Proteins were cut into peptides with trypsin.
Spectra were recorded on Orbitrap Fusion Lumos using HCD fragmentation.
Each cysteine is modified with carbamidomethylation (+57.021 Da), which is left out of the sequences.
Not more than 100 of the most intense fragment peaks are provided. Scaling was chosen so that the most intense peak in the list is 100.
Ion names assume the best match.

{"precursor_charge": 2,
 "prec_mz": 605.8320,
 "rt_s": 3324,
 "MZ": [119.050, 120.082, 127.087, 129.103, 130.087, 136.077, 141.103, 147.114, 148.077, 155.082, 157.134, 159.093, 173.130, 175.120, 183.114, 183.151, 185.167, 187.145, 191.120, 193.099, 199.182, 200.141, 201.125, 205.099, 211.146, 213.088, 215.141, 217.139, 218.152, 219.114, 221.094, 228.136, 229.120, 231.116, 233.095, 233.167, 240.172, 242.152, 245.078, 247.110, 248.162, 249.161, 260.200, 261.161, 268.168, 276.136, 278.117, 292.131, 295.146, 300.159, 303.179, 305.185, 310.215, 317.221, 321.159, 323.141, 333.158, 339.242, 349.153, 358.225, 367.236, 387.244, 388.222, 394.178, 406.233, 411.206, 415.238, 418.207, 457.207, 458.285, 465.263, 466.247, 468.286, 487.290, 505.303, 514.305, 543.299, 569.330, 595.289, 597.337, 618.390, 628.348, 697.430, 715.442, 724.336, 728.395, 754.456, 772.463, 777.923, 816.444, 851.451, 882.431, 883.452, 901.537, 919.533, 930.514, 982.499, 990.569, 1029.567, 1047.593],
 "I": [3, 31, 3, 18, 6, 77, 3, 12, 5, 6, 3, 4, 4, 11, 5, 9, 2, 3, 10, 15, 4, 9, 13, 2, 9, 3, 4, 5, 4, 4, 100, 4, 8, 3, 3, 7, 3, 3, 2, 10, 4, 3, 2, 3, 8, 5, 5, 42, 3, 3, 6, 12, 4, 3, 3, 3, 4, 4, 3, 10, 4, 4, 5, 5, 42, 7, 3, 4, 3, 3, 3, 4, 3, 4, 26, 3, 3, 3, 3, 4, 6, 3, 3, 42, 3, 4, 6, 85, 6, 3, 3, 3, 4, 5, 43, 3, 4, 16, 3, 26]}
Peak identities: 120.082 (imm. F), 127.087 (GP-28 internal), 129.103 (y1-18), 130.087 (y1-17), 136.077 (imm. Y), 147.114 (y1), 155.082 (GP internal), 173.130 (VT-28 internal), 183.114 (VT-18 internal), 183.151 (PI-28 internal), 191.120 (AF-28 internal), 193.099 (a2), 201.125 (VT internal), 205.099 (FG internal), 211.146 (PI internal), 219.114 (AF internal), 221.094 (b2), 248.162 (y2), 268.168 (GPI internal), 276.136 (GAF internal), 292.131 (b3), 305.185 (y3), 310.215 (PIV internal), 333.158 (GAFG internal), 358.225 (y7^2), 367.236 (GPIV internal), 388.222 (y4-18), 406.233 (y4), 415.238 (FGPI internal), 468.286 (PIVTG internal), 487.290 (y5-18), 505.303 (y5), 618.390 (y6), 697.430 (y7-18), 715.442 (y7), 754.456 (y8-18), 772.463 (y8), 919.533 (y9), 990.569 (y10), 1047.593 (y11)
Call: YGAFGPIVTGTK (confidence 0.99)
PTMs: none
Molecular formula: C57H87N13O16
Calculated mass: 1209.6394 Da
Error: +8.3 ppm
Share of listed intensity explained: 75%
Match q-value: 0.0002
Observed mass: 1209.649 Da
Order taken from the database: none